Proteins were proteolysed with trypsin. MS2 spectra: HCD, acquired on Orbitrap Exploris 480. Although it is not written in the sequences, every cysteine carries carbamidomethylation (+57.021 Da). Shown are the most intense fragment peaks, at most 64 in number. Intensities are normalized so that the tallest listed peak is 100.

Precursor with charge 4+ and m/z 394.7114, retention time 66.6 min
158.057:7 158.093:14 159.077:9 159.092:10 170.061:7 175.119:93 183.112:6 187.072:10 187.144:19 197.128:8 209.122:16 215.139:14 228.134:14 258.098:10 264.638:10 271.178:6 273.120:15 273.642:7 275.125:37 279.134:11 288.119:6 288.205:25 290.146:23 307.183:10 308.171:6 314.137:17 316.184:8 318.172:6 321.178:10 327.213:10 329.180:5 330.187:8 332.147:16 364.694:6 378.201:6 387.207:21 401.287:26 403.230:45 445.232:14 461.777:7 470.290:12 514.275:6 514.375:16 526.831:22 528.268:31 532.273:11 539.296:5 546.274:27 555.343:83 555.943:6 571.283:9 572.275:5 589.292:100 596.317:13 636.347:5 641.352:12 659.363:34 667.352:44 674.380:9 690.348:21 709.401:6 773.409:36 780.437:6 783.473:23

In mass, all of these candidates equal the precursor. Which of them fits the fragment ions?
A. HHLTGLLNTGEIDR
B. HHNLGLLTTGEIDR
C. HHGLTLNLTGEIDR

Select C (HHGLTLNLTGEIDR). Ion types: b and y; matched: 11 for A, 7 for B and 15 for C.

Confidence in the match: near certain
Fragment ions: y1 175.119, y2 290.146, y3 403.230, y4 532.273, y5 589.292, y6 690.348, b2 275.125, b3 332.147, b4 445.232, b5 546.274, b5²⁺ 273.642, b6 659.363, b6²⁺ 330.187, b7 773.409, b7²⁺ 387.207, y1-NH3 158.093, y2-NH3 273.120, y5-H2O 571.283, y5-NH3 572.275, b3-H2O 314.137, b5-H2O 528.268, b5-H2O²⁺ 264.638, b6-H2O 641.352, b6-H2O²⁺ 321.178, b7-H2O²⁺ 378.201, b10-NH3²⁺ 514.275, TG internal 159.077, GE internal 187.072, LT-CO internal 187.144, LT-H2O internal 197.128, LT internal 215.139, LN internal 228.134, TGE internal 288.119, HGL internal 308.171, TLN internal 329.180